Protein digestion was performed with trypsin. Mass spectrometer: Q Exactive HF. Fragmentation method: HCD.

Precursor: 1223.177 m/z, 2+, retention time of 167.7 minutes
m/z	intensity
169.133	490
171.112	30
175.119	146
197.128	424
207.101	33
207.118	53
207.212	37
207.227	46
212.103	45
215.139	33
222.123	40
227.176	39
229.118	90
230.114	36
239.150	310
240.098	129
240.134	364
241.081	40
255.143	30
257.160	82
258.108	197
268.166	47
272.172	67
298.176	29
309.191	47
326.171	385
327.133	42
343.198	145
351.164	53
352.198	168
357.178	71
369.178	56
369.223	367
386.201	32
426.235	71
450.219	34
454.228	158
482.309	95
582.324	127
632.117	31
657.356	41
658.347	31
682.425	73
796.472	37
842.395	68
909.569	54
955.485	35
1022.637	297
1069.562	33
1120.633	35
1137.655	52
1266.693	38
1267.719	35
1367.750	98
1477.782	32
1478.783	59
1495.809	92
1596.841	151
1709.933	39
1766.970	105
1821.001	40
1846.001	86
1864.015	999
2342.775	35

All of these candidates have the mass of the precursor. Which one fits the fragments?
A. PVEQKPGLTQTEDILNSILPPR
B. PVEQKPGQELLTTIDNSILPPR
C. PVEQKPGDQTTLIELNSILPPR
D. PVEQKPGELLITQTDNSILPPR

A, i.e. PVEQKPGLTQTEDILNSILPPR.

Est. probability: 0.99
Matched peaks: 175.119 -> y1+, 272.172 -> y2+, 369.223 -> y3+, 482.309 -> y4+, 682.425 -> y6+, 796.472 -> y7+, 1022.637 -> y9+, 1137.655 -> y10+, 1266.693 -> y11+, 1367.750 -> y12+, 1495.809 -> y13+, 1596.841 -> y14+, 1709.933 -> y15+, 1766.970 -> y16+, 1864.015 -> y17+, 197.128 -> b2+, 326.171 -> b3+, 454.228 -> b4+, 582.324 -> b5+, 255.143 -> y2-NH3+, 352.198 -> y3-NH3+, 1120.633 -> y10-NH3+, 1477.782 -> y13-H2O+, 1478.783 -> y13-NH3+, 1846.001 -> y17-H2O+, 169.133 -> a2+, 298.176 -> a3+, 426.235 -> a4+, 171.112 -> int(GL), 212.103 -> int(TQ-H2O), 215.139 -> int(LT), 227.176 -> int(IL), 229.118 -> int(VE), 230.114 -> int(TQ), 240.098 -> int(EQ-H2O), 257.160 -> int(QK), 258.108 -> int(EQ), 268.166 -> int(PGL), 343.198 -> int(LTQ), 357.178 -> int(VEQ), 386.201 -> int(EQK)